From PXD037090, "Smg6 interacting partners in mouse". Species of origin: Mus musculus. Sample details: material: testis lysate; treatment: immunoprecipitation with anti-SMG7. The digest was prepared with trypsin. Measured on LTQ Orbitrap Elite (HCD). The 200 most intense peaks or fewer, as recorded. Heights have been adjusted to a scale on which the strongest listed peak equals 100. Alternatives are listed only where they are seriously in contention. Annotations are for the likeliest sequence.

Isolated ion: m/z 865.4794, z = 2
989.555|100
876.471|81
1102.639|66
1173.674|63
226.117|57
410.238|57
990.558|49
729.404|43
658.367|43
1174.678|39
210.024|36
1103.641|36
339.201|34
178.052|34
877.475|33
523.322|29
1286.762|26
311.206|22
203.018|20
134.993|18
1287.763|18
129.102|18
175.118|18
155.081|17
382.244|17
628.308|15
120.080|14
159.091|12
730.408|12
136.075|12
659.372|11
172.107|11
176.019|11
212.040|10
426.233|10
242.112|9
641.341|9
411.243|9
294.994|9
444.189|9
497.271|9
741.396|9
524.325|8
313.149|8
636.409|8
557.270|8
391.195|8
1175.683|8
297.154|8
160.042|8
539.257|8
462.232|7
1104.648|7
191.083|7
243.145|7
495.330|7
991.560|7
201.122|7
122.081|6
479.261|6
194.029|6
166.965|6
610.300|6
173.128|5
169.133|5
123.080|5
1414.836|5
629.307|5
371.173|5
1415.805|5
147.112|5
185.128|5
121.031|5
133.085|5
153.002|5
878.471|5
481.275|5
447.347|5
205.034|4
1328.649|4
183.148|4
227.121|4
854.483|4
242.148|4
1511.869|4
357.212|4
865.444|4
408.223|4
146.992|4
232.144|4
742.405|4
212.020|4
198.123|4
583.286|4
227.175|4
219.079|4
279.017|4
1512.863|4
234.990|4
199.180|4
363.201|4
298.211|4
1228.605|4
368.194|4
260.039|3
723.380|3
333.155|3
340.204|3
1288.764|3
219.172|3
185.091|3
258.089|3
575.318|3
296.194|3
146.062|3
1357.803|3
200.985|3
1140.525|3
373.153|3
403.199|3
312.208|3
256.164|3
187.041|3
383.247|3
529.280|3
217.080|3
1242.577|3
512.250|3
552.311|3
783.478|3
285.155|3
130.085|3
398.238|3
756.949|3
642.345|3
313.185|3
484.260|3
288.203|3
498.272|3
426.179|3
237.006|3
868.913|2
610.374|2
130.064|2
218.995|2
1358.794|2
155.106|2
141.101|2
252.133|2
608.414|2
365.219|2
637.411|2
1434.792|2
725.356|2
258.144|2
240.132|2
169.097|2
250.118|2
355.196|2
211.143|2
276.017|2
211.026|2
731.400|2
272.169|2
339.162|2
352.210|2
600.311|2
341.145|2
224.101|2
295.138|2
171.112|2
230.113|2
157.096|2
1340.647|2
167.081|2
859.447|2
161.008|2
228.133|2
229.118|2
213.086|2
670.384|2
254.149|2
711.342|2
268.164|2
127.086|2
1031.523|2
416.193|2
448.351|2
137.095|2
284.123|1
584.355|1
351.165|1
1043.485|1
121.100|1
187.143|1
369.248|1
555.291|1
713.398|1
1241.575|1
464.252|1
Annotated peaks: 175.118: y1 +R | 288.203: y2 +L | 658.367: y5 +PC[Carbamidomethyl]L | 729.404: y6 +A | 876.471: y7 +F | 989.555: y8 +I | 1102.639: y9 +I | 1173.674: y10 +A | 1286.762: y11 +L | 1357.803: y12 +A | 1511.869: y14 +PG | 219.079: b2 +MS | 373.153: b4 +PG | 444.189: b5 +A | 557.270: b6 +L | 628.308: b7 +A | 741.396: b8 +I | 854.483: b9 +I | 641.341: y5-NH3 | 859.447: y7-NH3 | 426.179: b5-H2O | 539.257: b6-H2O | 610.300: b7-H2O | 723.380: b8-H2O | 191.083: a2 | 416.193: a5 | 529.280: a6 | 600.311: a7 | 713.398: a8 | 127.086: int(PG-CO) | 141.101: int(AP-CO) | 155.081: int(PG) | 157.096: int(SP-CO) | 167.081: int(SP-H2O) | 169.097: int(AP) | 185.091: int(SP) | 185.128: int(AL) | 199.180: int(II-CO) | 224.101: int(SPG-H2O) | 226.117: int(PGA) | 227.175: int(II) | 242.112: int(SPG) | 242.148: int(GAL) | 256.164: int(ALA) | 258.089: int(PC[Carbamidomethyl]) | 298.211: int(LAI) | 313.149: int(SPGA) | 313.185: int(GALA) | 339.201: int(PGAL) | 369.248: int(ALAI) | 371.173: int(PC[Carbamidomethyl]L) | 410.238: int(PGALA) | 484.260: int(PC[Carbamidomethyl]LL) | 523.322: int(PGALAI) | 120.080: Imm-F | 227.121: int(PGA) isotope | 340.204: int(PGAL) isotope | 411.243: int(PGALA) isotope | 524.325: int(PGALAI) isotope | 629.307: b7 isotope | 642.345: y5-NH3 isotope | 659.372: y5 isotope | 730.408: y6 isotope | 742.405: b8 isotope | 877.475: y7 isotope | 878.471: y7 2nd isotope | 990.558: y8 isotope | 991.560: y8 2nd isotope | 1103.641: y9 isotope | 1104.648: y9 2nd isotope | 1174.678: y10 isotope | 1175.683: y10 2nd isotope | 1287.763: y11 isotope | 1288.764: y11 2nd isotope | 1512.863: y14 isotope
Best match: MSPGALAIIFAPC[Carbamidomethyl]LLR [99%]
Matched intensity: 65% | Backbone bonds with an ion: 11 of 15 | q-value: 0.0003 | Species: Mus musculus | Measured neutral mass: 1728.944 Da | Order taken from the database: M1-S2, P3-G4, P12-L14